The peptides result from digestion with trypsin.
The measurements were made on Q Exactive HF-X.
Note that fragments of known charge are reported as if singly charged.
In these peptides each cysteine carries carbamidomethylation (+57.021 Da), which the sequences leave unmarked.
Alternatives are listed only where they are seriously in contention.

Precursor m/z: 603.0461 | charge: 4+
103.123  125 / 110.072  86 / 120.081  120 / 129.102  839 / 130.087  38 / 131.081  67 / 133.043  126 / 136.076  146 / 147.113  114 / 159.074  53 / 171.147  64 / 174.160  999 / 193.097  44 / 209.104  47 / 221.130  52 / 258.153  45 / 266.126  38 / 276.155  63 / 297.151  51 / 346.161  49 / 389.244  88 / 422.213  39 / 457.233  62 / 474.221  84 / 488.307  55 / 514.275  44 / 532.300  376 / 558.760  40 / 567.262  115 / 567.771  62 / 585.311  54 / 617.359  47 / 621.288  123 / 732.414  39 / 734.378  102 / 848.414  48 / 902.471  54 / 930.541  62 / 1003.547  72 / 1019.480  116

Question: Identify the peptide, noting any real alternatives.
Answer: AHHQFINNGNICTGDLEVIEK - secure, 99%

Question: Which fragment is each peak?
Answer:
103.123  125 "n/a" / 110.072  86 "imm(H)" / 120.081  120 "imm(F)" / 129.102  839 "y1-H2O" / 130.087  38 "y1-NH3" / 131.081  67 "n/a" / 133.043  126 "imm(C(cam))" / 136.076  146 "n/a" / 147.113  114 "y1" / 159.074  53 "n/a" / 171.147  64 "n/a" / 174.160  999 "n/a" / 193.097  44 "n/a" / 209.104  47 "b2" / 221.130  52 "n/a" / 258.153  45 "n/a" / 266.126  38 "n/a" / 276.155  63 "y2" / 297.151  51 "n/a" / 346.161  49 "b3" / 389.244  88 "y3" / 422.213  39 "n/a" / 457.233  62 "n/a" / 474.221  84 "b4" / 488.307  55 "y4" / 514.275  44 "n/a" / 532.300  376 "n/a" / 558.760  40 "b10-NH3++" / 567.262  115 "b10++" / 567.771  62 "n/a" / 585.311  54 "n/a" / 617.359  47 "y5" / 621.288  123 "b5" / 732.414  39 "n/a" / 734.378  102 "b6" / 848.414  48 "b7" / 902.471  54 "y8" / 930.541  62 "n/a" / 1003.547  72 "y9" / 1019.480  116 "b9"

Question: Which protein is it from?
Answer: Phospholipid phosphatase-related protein type 1 (Plppr1, Q6WAY2), residues 171 to 191 (shared; other genes: 1).

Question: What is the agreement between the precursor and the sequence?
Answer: The mass error is +0.4 ppm, as the calculated m/z is 603.0458.

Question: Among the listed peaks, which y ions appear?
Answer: y1, y2, y3, y4, y5, y8 and y9.